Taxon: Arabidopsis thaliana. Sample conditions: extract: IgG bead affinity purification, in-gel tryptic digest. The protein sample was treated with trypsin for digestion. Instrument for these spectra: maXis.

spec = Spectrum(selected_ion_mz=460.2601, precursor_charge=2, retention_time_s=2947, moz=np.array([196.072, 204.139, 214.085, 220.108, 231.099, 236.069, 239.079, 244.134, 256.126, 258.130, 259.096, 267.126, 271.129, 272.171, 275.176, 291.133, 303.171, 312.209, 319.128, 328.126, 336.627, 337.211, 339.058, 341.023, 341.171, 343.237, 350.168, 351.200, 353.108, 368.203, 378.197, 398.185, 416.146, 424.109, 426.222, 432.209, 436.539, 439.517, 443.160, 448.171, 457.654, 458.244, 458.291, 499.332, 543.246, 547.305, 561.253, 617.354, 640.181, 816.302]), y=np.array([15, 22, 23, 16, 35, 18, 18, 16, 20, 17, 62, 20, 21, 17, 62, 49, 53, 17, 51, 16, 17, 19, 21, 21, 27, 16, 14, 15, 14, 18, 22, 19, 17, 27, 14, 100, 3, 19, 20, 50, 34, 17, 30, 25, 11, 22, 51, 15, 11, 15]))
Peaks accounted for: 617.354 y5, 303.171 b2, 432.209 b3, 561.253 b4, 543.246 b4-H2O, 275.176 a2
Sequence: [Delta:H(2)C(2)]-LYEEIVK
Chance of being right: 80%
Measured neutral mass: 918.506 Da